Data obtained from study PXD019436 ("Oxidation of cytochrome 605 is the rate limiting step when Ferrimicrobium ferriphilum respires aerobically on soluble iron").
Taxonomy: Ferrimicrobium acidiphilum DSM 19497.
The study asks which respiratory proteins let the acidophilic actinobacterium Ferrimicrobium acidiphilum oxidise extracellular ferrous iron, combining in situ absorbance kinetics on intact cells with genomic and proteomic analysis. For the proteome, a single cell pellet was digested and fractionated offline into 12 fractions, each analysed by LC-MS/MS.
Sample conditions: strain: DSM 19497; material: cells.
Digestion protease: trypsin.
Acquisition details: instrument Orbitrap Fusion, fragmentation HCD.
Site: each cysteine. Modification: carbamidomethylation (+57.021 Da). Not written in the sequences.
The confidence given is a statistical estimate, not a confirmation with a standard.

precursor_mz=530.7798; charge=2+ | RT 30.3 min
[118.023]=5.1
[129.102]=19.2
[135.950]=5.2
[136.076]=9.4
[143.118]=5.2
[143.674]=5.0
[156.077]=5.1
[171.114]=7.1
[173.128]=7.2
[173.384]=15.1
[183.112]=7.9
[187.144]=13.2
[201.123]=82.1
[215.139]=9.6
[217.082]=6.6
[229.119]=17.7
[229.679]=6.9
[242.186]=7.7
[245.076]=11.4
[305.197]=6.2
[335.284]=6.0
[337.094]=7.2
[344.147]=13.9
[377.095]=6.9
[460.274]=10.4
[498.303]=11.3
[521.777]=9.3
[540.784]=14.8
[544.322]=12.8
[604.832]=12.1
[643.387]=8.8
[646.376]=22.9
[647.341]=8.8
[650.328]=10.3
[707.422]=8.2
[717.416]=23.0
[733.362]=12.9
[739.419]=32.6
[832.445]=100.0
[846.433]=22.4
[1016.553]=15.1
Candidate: DIDASVAELK
Reliability: fair, 80%
Precursor neutral mass: 1059.545 Da
Interpreted peaks:
y8 832.445
a2 201.123
y7 717.416
y6 646.376
y1-H2O 129.102
b2 229.119
b3 344.147
y4 460.274
prec-H2O^2+ 521.777
y2-H2O 242.186
int(VA) 171.114
int(VA-CO) 143.118